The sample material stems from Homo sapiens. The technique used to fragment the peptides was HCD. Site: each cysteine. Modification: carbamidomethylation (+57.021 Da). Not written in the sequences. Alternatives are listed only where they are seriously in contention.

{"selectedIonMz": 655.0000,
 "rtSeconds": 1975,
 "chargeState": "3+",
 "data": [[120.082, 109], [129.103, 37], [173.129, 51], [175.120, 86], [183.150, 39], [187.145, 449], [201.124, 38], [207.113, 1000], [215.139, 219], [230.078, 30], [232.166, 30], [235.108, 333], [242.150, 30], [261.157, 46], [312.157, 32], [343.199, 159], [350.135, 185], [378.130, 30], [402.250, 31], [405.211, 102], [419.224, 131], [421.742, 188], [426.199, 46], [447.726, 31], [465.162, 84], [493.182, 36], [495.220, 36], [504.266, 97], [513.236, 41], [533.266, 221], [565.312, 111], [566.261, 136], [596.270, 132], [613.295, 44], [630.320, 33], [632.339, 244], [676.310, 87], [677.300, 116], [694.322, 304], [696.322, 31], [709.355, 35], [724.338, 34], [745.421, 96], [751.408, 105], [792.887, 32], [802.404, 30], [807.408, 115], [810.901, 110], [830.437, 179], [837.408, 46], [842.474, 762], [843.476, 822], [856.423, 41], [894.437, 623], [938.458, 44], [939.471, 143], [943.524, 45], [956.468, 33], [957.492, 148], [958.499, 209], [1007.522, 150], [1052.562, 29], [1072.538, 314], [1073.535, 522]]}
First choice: TLQPVDNSTISLQM[Oxidation]GTNK
Reliability: 99%
Modified residues: oxidation on M14
Elemental formula: C81H139N23O31S
Precursor mass error: +2.7 ppm
Intensity explained: 34%
Bond coverage: 9 of 17
Source protein: Calponin-3 (CNN3, Q15417)
Protein positions: 234-251
Taxon: Homo sapiens
Neutral mass: 1961.978 Da
Order not fixed by the main ion series: T1-L2, P4-T9, G15-T16, N17-K18
Fragment matches: y1-H2O 129.10, a2 187.15, b2 215.14, y2 261.16, internal-PVD 312.16, b3 343.20, y4 419.22, internal-PVDN 426.20, y8++ 447.73, y9++ 504.27, internal-PVDNS 513.24, y5 566.26, y6-CH4SO 630.32, y6-H2O 676.31, y6-NH3 677.30, y6 694.32, y7 807.41, y15++ 810.90, y8-CH4SO 830.44, b8-H2O 837.41, y8 894.44, b9-H2O 938.46, y9-CH4SO 943.52, b9 956.47, y9 1007.52
Probably mixed in: SFDDPIVQTER, charge 2, m/z 653.82; its peaks: y1 175.12, b2 235.11, b3 350.14, y3 405.21, b4 465.16, y4 533.27, y5 632.34, y6 745.42, y7 842.47, y9 1072.54